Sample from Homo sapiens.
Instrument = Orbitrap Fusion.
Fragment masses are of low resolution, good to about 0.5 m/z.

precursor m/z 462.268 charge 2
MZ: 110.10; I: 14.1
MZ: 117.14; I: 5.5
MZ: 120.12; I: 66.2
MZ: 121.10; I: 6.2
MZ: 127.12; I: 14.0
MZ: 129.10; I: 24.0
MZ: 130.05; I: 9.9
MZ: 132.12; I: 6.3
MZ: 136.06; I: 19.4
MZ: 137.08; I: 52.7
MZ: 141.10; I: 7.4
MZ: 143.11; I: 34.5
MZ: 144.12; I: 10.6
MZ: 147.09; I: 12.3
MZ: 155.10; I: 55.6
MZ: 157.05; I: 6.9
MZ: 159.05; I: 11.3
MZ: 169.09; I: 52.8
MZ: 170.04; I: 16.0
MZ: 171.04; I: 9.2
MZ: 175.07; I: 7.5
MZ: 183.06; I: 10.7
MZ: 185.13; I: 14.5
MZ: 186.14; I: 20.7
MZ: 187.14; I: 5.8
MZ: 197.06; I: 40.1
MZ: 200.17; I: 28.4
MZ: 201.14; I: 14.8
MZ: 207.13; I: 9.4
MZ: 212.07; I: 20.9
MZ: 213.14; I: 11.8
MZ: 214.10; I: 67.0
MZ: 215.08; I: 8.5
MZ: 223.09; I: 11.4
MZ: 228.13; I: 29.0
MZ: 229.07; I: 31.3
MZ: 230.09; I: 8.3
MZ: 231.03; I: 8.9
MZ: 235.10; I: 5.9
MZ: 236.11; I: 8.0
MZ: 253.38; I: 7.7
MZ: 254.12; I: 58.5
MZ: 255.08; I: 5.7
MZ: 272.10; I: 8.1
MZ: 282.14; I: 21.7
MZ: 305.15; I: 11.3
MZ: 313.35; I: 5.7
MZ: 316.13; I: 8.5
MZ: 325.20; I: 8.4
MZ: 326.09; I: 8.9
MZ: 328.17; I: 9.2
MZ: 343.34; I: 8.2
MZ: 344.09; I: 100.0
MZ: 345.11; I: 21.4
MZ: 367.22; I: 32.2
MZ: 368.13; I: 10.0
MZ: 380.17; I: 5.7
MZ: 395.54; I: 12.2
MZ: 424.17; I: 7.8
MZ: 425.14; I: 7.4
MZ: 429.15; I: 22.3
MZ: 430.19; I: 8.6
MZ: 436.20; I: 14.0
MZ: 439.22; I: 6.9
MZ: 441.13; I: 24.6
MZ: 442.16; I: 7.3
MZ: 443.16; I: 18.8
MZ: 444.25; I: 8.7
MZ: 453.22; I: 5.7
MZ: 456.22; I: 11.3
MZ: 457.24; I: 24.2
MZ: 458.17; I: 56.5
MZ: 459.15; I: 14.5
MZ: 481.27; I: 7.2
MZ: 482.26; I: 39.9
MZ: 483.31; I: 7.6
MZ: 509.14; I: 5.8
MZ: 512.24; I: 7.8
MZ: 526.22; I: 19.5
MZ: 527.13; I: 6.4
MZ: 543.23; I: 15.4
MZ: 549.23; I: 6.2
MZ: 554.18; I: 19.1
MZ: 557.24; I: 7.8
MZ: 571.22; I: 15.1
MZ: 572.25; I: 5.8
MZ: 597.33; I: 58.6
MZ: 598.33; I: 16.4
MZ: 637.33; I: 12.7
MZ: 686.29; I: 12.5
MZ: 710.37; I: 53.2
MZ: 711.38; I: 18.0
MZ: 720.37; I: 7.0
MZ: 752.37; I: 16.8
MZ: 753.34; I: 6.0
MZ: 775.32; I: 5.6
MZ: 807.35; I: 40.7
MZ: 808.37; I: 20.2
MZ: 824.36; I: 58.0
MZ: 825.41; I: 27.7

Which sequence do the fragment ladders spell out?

The precursor at m/z 462.268 with charge 2+ has a neutral mass of 922.521 Da.

y ions: C-terminus first, starting mass water plus a proton (19.018):
y 155.10: +136.08 = unidentified residues
y 254.12: +99.02 = V
y 367.22: +113.10 = L/I
y 482.26: +115.04 = D
y 597.33: +115.07 = D
y 710.37: +113.04 = L/I
y 824.36: +113.99 = N
What is left from the last y ion to MH+: 99.17 = V

Take a proton (1.007) as the start and read the b series from the N-terminus:
b2 214.10: +213.09 = possibly G + R, or N + V (order not shown)
b4 442.16: +228.06 = possibly D + L/I, or E + V, or M + P, or N + N (order not shown)
b5 557.24: +115.08 = D
Subtracting water and the last b ion from MH+: 348.28 = unidentified residues

The steps fix VNLDDLV[gap 136.08], where a mass stands for residues that they leave open. Read L as L or I.

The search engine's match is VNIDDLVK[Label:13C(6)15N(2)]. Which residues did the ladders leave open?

Gap 136.08 -> K[Label:13C(6)15N(2)] (136.109)
Its calculated mass is 922.521 Da, and the precursor gives 922.521.

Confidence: 0.99
Peak annotations:
| m/z | ion |
|---|---|
| 155.10 | y1 |
| 254.12 | y2 |
| 367.22 | y3 |
| 482.26 | y4 |
| 597.33 | y5 |
| 710.37 | y6 |
| 824.36 | y7 |
| 214.10 | b2 |
| 442.16 | b4 |
| 557.24 | b5 |
| 137.08 | y1-H2O |
| 236.11 | y2-H2O |
| 197.06 | b2-NH3 |
| 424.17 | b4-H2O |
| 752.37 | b7-NH3 |
| 186.14 | a2 |
| 453.22 | precursor-H2O 2+ |
| 368.13 | y3 13C |
| 483.31 | y4 13C |
| 598.33 | y5 13C |
| 711.38 | y6 13C |
| 753.34 | b7-NH3 13C |
| 825.41 | y7 13C |